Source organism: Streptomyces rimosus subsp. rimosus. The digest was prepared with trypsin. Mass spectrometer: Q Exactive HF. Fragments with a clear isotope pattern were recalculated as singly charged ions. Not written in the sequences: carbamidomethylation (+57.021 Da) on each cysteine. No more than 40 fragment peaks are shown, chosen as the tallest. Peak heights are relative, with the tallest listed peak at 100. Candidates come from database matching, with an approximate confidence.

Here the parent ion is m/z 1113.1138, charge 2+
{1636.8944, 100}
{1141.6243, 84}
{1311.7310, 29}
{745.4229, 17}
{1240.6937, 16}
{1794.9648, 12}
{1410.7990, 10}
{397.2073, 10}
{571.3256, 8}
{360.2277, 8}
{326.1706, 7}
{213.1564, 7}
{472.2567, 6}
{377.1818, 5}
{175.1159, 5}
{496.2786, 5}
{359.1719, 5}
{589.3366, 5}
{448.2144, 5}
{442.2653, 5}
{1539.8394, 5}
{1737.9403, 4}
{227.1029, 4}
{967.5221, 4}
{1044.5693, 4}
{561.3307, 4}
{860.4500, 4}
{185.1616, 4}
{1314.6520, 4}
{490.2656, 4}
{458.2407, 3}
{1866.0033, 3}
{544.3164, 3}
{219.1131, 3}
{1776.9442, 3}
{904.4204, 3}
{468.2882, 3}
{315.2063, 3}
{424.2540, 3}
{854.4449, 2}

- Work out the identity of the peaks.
  377.1818 y3 +SDR; 448.2144 y4 +A; 745.4229 y7 +ALI; 860.4500 y8 +D; 1044.5693 y10 +AL; 1141.6243 y11 +P; 1240.6937 y12 +V; 1311.7310 y13 +A; 1410.7990 y14 +V; 1539.8394 y15 +E; 1636.8944 y16 +P; 1737.9403 y17 +T; 1794.9648 y18 +G; 1866.0033 y19 +A; 360.2277 b3 +LVF; 589.3366 b6 +AGT; 359.1719 y3-H2O; 1776.9442 y18-H2O; 967.5221 b10-H2O; 219.1131 int FA; 227.1029 int PE; 326.1706 int PEV; 397.2073 int PEVA; 496.2786 int PEVAV

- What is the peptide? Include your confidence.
  1. LVFAGTPEVAVPALDALIASDR	0.99

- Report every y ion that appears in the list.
  y3, y4, y7, y8, y10, y11, y12, y13, y14, y15, y16, y17, y18 and y19.

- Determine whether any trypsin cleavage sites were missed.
  Zero missed sites.

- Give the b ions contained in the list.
  b3 and b6.

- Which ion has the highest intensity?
  You are looking at y16 at m/z 1636.8944, which corresponds to the last 16 residues (PEVAVPALDALIASDR), charge 1+.